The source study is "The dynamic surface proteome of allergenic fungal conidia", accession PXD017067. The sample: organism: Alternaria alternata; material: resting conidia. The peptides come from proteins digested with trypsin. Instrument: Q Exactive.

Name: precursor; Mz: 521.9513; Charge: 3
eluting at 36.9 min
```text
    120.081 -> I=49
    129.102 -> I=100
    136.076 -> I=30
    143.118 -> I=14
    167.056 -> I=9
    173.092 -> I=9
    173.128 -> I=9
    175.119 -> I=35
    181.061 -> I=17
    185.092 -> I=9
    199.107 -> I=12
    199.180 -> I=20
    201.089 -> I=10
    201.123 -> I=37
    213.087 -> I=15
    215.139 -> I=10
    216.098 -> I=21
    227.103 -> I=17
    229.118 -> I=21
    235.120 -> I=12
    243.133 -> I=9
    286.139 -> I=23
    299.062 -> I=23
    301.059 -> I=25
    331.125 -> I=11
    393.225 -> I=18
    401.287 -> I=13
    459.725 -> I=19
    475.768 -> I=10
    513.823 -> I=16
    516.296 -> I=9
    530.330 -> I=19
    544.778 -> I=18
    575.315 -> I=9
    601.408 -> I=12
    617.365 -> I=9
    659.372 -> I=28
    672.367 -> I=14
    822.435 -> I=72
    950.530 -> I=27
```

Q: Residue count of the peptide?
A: The peptide is 13 residues long.

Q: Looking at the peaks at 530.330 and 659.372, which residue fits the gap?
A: For a gap of 129.042, the match is glutamate (E), with residue mass 129.043.

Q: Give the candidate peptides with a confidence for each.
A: {"SQDLGLKYEELLR": "high, 99%"}

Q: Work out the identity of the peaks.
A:
175.12 y1 +R
401.29 y3 +LL
530.33 y4 +E
659.37 y5 +E
822.44 y6 +Y
950.53 y7 +K
475.77 y7²⁺
617.37 y10²⁺ +LGL
216.10 b2 +SQ
331.13 b3 +D
286.14 int. DLG
136.08 Y immonium

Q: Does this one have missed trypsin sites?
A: Yes, 1; the enzyme did not cut after K7.

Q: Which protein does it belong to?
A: DUF1760-domain-containing protein (AA0117_g7326, A0A177DDP6, Alternaria alternata), residues 325 to 337.